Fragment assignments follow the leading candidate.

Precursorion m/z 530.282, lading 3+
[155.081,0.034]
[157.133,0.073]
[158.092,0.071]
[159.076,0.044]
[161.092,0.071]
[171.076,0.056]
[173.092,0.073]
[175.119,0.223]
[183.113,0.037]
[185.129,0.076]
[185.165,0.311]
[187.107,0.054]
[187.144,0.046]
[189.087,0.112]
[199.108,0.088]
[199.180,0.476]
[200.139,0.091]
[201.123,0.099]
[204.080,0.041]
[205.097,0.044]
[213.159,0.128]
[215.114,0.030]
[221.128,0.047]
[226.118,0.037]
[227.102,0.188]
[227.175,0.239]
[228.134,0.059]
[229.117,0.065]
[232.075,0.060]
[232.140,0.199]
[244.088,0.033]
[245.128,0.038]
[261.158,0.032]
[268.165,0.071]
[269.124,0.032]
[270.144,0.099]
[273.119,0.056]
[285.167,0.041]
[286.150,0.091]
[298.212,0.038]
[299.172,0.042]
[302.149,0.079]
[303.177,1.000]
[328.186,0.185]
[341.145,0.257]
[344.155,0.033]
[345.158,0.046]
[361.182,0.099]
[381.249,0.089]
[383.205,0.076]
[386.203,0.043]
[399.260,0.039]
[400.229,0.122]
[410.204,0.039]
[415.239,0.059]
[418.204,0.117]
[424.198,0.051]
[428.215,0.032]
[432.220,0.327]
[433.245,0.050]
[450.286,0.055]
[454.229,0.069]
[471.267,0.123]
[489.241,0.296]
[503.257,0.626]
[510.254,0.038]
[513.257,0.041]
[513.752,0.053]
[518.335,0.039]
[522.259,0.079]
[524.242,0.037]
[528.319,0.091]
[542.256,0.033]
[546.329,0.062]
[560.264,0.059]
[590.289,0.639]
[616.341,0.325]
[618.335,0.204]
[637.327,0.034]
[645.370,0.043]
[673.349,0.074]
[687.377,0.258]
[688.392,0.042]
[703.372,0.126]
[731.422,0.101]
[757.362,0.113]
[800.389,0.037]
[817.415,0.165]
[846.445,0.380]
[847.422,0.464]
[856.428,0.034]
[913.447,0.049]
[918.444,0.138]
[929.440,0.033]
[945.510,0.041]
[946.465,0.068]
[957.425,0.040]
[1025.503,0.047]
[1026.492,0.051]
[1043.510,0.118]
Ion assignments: y2 303.177 | y5 590.289 | a2 199.180 | y4 489.241 | int PEN 341.145 | b2 227.175 | y1 175.119 | y7 817.415 | y6 703.372 | y9 1043.510 | y3 418.204 | b5-H2O 528.319 | y2-NH3 286.150 | b4-H2O 381.249 | y9^2+ 522.259 | y1-NH3 158.092 | int PENL 454.229 | y8 946.465 | b5 546.329 | y9-NH3 1026.492 | int IATF 433.245 | y9-H2O 1025.503 | y2-H2O 285.167 | y9-H2O^2+ 513.257 | b4 399.260 | a5 518.335 | b3 298.212 | y7-NH3 800.389 | y8-NH3 929.440
Peptide: IIATFPENLTADQR
How sure: 99%
Formula: C70H113N19O23
Matched intensity: 40%
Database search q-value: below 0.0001
Protein's organism: Ruegeria pomeroyi

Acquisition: The study's record names Alteromonas macleodii and Ruegeria pomeroyi DSS-3. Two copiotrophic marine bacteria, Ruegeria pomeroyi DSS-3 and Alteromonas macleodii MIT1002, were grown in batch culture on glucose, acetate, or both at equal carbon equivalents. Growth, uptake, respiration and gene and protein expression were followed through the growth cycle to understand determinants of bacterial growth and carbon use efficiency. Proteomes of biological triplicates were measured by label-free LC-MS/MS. Recorded for this sample: strain: DSS-3; material: cells; medium: acetate. Cleaved with trypsin. Analysis was carried out on Orbitrap Fusion.